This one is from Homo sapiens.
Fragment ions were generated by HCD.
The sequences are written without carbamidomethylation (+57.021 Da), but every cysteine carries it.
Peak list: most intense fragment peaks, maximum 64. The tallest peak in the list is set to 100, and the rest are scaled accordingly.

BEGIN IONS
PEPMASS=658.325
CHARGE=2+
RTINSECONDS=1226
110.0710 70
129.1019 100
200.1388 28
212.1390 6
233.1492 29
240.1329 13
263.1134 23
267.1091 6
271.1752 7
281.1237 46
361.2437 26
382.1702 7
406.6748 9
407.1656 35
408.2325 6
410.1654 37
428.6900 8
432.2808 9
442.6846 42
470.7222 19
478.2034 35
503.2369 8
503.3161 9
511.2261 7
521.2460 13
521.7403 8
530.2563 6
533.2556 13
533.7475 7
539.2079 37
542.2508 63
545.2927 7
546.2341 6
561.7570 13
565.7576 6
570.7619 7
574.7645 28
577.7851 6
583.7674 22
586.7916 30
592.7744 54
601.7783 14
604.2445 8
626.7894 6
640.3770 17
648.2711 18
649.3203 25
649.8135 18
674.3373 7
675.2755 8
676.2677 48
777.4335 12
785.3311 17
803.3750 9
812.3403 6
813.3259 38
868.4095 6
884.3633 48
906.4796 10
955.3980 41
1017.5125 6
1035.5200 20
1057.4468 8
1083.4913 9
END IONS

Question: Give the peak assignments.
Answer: 233.1492 is y2 +TL, 361.2437 is y3 +K, 432.2808 is y4 +A, 503.3161 is y5 +A, 640.3770 is y6 +H, 777.4335 is y7 +H, 906.4796 is y8 +E, 1035.5200 is y9 +E, 586.7916 is y10++ +H, 281.1237 is b2 +[Acetyl]-TH, 410.1654 is b3 +E, 539.2079 is b4 +E, 676.2677 is b5 +H, 813.3259 is b6 +H, 407.1656 is b6++, 884.3633 is b7 +A, 442.6846 is b7++, 955.3980 is b8 +A, 478.2034 is b8++, 1083.4913 is b9 +K, 542.2508 is b9++, 592.7744 is b10++ +T, 1017.5125 is y9-H2O, 577.7851 is y10-H2O++, 263.1134 is b2-H2O, 583.7674 is b10-H2O++, 382.1702 is a3, 648.2711 is a5, 785.3311 is a6, 649.3203 is parent-H2O++, 649.8135 is parent-NH3++, 200.1388 is internal-AK, 267.1091 is internal-HE, 271.1752 is internal-AAK, 408.2325 is internal-HAAK, 110.0710 is Imm-H

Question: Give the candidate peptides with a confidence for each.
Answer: [Acetyl]-THEEHHAAKTL 99%